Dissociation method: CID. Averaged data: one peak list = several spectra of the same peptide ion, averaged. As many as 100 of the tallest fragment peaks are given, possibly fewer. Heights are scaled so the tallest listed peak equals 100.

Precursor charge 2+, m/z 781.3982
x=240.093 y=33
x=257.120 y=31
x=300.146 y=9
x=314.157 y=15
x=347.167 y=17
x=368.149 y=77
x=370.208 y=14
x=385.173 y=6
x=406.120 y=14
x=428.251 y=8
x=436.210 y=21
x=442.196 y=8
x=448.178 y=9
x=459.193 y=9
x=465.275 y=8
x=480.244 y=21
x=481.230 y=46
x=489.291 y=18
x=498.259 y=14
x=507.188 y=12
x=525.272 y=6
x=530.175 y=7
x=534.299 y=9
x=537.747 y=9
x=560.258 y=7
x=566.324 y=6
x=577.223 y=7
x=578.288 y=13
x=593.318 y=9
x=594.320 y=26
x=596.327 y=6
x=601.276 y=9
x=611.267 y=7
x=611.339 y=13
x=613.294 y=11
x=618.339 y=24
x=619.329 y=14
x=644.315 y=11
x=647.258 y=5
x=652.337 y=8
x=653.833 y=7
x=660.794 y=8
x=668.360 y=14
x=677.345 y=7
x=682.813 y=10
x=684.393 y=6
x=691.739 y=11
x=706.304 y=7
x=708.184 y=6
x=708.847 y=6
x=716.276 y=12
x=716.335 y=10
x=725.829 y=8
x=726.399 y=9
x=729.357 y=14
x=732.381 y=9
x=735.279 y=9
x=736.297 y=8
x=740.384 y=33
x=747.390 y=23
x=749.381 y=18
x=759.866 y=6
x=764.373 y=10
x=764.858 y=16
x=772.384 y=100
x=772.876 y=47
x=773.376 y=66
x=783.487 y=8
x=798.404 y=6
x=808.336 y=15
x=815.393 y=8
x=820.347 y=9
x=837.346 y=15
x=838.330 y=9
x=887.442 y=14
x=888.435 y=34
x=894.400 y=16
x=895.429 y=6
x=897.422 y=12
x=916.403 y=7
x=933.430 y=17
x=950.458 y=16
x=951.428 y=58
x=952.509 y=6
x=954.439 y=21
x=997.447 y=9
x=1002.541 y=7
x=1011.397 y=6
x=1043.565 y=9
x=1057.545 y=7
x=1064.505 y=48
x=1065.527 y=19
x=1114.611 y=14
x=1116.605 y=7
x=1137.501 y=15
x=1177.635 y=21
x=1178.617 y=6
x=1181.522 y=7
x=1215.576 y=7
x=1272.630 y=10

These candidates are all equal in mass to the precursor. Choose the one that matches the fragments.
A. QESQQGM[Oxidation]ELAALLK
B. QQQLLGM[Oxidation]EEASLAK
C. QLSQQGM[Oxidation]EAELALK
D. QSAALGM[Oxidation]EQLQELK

B, QQQLLGM[Oxidation]EEASLAK. How many b and y ions does each candidate match? 1 for A, 12 for B, 0 for C and 0 for D.

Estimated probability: 99%
Assigned peaks: 489.291 (y5), 618.339 (y6), 747.390 (y7), 894.400 (y8), 951.428 (y9), 1064.505 (y10), 257.120 (b2), 385.173 (b3), 498.259 (b4), 611.339 (b5), 668.360 (b6), 815.393 (b7), 729.357 (y7-H2O), 887.442 (y9-CH4SO), 933.430 (y9-H2O), 644.315 (y12-H2O 2+), 708.847 (y13-NH3 2+), 240.093 (b2-NH3), 368.149 (b3-NH3), 480.244 (b4-H2O), 481.230 (b4-NH3), 593.318 (b5-H2O), 594.320 (b5-NH3), 749.381 (p-CH4SO 2+), 772.384 (p-H2O 2+), 772.876 (p-NH3 2+), 406.120 (M[Oxidation]EE internal), 773.376 (p-NH3 2+ M+1)